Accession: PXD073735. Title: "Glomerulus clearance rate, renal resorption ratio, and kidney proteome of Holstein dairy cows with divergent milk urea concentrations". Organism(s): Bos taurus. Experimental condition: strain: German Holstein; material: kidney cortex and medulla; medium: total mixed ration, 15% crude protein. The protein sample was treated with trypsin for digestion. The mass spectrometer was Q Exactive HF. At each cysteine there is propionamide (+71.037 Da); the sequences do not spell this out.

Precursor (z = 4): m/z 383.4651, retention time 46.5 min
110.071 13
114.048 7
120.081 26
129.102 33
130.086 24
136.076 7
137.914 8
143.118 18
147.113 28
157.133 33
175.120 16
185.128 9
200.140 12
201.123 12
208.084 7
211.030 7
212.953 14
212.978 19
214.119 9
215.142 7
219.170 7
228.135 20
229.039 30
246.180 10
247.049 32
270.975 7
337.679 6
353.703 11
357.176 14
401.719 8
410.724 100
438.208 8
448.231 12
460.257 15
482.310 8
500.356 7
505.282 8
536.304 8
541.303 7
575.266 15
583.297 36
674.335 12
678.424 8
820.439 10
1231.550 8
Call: NLELAAVGGSHVHVK, probability 0.99
Theoretical neutral mass: 1529.8314 Da | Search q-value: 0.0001 | Source protein: Enoyl-[acyl-carrier-protein] reductase, mitochondrial (MECR, Q7YS70) | Residues: 62-76 | Precursor neutral mass: 1529.831 Da | Stretches of unproven order: N1-L2, L4-A5, S10-H11, V12-H13
Annotated peaks: 410.724 = y8^2, 129.102 = y1-18, 147.113 = y1, 130.086 = y1-17, 228.135 = b2, 460.257 = y9^2, 357.176 = b3, 110.071 = H immonium, 200.140 = a2, 353.703 = y6^2, 820.439 = y8, 246.180 = y2, 214.119 = int(VGG), 482.310 = y4, 401.719 = y8-18^2, 541.303 = b5